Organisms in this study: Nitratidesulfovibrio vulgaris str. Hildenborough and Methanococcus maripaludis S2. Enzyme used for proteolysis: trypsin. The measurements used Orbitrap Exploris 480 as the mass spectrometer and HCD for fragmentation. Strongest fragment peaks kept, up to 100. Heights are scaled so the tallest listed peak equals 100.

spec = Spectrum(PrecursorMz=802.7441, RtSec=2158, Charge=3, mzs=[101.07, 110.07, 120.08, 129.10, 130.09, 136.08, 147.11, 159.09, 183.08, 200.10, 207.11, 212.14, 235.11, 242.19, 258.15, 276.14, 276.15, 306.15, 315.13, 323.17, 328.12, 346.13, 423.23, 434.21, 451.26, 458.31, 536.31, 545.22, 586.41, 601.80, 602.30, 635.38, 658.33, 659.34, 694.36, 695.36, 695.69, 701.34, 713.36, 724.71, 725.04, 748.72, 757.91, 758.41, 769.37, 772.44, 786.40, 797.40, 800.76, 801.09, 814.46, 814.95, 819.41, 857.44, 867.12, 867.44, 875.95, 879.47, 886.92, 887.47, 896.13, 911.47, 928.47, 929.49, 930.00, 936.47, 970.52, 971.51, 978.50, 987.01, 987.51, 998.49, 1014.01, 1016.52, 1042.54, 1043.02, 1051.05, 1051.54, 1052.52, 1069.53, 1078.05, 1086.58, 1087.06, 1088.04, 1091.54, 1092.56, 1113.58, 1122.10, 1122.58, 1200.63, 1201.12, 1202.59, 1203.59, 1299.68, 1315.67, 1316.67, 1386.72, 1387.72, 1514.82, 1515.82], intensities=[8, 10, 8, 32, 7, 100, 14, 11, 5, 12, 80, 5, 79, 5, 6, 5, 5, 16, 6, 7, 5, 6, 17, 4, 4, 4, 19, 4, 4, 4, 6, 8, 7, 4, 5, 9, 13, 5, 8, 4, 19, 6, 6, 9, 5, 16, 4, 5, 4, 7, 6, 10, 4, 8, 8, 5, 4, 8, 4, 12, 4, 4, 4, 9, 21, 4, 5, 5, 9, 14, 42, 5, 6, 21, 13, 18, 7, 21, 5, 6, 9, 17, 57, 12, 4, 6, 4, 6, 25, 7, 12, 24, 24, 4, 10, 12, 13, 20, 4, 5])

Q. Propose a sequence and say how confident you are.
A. YAAQDTELKALWEDHVLFEK
Confidence: 0.99
Not ruled out: -

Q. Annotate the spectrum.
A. 101.07 -> immonium Q; 110.07 -> immonium H; 120.08 -> immonium F; 129.10 -> y1-H2O; 130.09 -> y1-NH3; 136.08 -> immonium Y; 147.11 -> y1; 159.09 -> immonium W; 200.10 -> int. AQ; 207.11 -> a2; 235.11 -> b2; 242.19 -> int. LK; 258.15 -> y2-H2O; 276.15 -> y2; 306.15 -> b3; 315.13 -> int. AQD; 328.12 -> int. DTE-H2O; 346.13 -> int. DTE; 423.23 -> y3; 434.21 -> b4; 536.31 -> y4; 601.80 -> y9++; 602.30 -> y9++ M+1; 635.38 -> y5; 724.71 -> y18+++; 757.91 -> y12++; 758.41 -> y12++ M+1; 772.44 -> y6; 814.46 -> y13++; 887.47 -> y7; 929.49 -> y15++; 978.50 -> y16-NH3++; 987.01 -> y16++; 1016.52 -> y8; 1051.05 -> y17++; 1078.05 -> y18-NH3++; 1091.54 -> b10; 1202.59 -> y9; 1203.59 -> y9 M+1; 1315.67 -> y10; 1316.67 -> y10 M+1; 1386.72 -> y11; 1387.72 -> y11 M+1; 1514.82 -> y12; 1515.82 -> y12 M+1